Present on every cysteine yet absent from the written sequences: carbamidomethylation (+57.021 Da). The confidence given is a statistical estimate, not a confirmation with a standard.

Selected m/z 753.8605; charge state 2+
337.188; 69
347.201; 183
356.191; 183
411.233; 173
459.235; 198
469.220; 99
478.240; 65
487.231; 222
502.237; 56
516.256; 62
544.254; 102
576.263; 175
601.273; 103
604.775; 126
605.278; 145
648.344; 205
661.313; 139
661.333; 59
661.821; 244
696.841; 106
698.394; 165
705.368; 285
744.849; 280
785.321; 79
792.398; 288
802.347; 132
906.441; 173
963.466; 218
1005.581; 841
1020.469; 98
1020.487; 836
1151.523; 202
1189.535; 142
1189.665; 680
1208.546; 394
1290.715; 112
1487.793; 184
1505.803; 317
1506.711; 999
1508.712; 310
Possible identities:
1. GGALGMGGNSGGLMTAR [99%]
Modified residues: none
Molecular formula: C59H103N21O21S2
Monoisotopic mass: 1505.7079 Da
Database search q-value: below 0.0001
Source protein: Protein-export membrane protein SecG (CCNA_01790, A0A0H3C945)
Neutral mass: 1505.706 Da
Cleavage: one end was not made by the enzyme
Order taken from the database: G12-L13, T15-R17
What each peak is: y3 at 347.201, b5 at 356.191, a6 at 459.235, b6-H2O at 469.220, y4 at 478.240, b6 at 487.231, y11-NH3^2 at 502.237, a7 at 516.256, b7 at 544.254, y12^2 at 576.263, b8 at 601.273, y13^2 at 604.775, y13^2 isotope at 605.278, y6 at 648.344, y14^2 at 661.313, y15^2 at 696.841, y7 at 705.368, precursor-H2O^2 at 744.849, b10-NH3 at 785.321, y8 at 792.398, b10 at 802.347, y9 at 906.441, y10 at 963.466, y11 at 1020.487, y12 at 1151.523, y13 at 1208.546, precursor at 1506.711

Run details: The sample derives from Caulobacter vibrioides NA1000. Sample conditions: strain: NA1000; medium: PYE. The proteins underwent trypsin digestion. The experiment used timsTOF Pro as its mass spectrometer.